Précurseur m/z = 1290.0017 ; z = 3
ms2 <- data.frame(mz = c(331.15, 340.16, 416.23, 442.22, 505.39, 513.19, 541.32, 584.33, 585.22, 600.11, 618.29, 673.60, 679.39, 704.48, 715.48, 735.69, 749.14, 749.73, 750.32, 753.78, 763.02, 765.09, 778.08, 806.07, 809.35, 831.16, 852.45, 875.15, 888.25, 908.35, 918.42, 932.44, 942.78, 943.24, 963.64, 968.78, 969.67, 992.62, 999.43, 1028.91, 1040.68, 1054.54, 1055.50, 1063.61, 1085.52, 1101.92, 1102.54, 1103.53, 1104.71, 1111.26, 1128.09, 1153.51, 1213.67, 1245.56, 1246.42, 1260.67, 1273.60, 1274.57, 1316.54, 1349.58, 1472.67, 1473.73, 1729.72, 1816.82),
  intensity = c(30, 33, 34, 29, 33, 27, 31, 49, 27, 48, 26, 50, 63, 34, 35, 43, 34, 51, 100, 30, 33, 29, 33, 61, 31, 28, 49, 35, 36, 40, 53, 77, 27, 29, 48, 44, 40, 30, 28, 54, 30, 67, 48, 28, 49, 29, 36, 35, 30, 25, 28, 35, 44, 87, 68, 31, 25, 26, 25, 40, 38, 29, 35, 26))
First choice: IPLELPEYVLQMALLAQESGLSGAVC(cam)SPQEVEQLR (60%)
Observed mass: 3866.983 Da
Ion assignments: 1245.56 (y10); 1246.42 (y10 13C); 1054.54 (b9); 1085.52 (y9); 1055.50 (b9 13C); 1472.67 (y13); 1729.72 (y16); 416.23 (y3); 1473.73 (y13 13C); 1816.82 (y17)

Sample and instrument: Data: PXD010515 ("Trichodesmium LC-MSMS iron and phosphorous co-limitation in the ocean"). Species sampled: Trichodesmium erythraeum IMS101. Experimental condition: strain: IMS101. Digestion of the proteins employed trypsin. Instrument for these spectra: Orbitrap Fusion. Fragment tolerance: 0.5 m/z.